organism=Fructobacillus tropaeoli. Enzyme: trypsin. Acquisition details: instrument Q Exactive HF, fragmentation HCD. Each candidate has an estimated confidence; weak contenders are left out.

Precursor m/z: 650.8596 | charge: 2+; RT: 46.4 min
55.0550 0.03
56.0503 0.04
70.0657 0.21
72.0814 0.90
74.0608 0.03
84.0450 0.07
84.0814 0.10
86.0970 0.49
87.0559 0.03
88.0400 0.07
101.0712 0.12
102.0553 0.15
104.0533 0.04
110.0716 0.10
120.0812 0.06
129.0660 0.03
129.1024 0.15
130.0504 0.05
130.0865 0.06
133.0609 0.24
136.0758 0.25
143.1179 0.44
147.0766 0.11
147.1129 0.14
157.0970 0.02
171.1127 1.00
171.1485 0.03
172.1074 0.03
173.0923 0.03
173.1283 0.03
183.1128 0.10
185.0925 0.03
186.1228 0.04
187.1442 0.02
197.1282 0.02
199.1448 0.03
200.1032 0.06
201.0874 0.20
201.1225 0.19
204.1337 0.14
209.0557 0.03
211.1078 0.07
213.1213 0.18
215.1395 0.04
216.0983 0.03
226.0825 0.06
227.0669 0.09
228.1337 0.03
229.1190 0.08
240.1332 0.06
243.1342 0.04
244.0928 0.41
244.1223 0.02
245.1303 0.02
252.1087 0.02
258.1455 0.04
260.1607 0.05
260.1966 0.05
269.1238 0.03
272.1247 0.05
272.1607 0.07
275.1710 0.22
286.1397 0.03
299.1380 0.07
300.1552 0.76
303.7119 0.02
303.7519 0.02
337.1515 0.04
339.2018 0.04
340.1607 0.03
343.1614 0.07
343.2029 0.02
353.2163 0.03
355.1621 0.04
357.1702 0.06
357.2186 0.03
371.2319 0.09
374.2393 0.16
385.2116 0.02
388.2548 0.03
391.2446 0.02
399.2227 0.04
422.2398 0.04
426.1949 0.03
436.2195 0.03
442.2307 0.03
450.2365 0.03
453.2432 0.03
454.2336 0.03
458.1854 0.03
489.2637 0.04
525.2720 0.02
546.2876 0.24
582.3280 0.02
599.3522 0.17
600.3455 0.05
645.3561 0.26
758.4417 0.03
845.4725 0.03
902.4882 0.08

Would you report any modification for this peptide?
None to report.

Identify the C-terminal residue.
K, lysine.

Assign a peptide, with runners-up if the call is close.
VAEVGSIVGDVAGK
How sure: almost certain, 99%

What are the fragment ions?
{"b(2)": 171.11, "immonium V": 72.08, "b(3)": 300.16, "immonium L/I": 86.10, "a(2)": 143.12, "y(7)": 645.36, "y(6)": 546.29, "y(3)": 275.17, "internal-AE": 201.09, "internal-SI": 201.12, "y(4)": 374.24, "immonium E": 102.06, "y(1)-H2O": 129.10, "y(1)": 147.11, "y(2)": 204.13, "internal-AG-CO": 101.07, "immonium K-NH3": 84.08, "internal-SI-H2O": 183.11, "internal-EV": 229.12, "y(10)": 902.49, "immonium E-H2O": 84.05, "a(3)": 272.16, "internal-GDVA": 343.16, "immonium D": 88.04, "internal-EV-H2O": 211.11, "y(1)-NH3": 130.09, "internal-VGD": 272.12, "y(5)": 489.26, "b(4)": 399.22, "y(3)-NH3": 258.15, "y(2)-H2O": 186.12, "internal-AG": 129.07, "internal-VAG": 228.13, "y(9)": 845.47, "internal-SI-CO": 173.13, "internal-AE-CO": 173.09, "internal-EVG": 286.14, "y(8)": 758.44, "internal-VG": 157.10}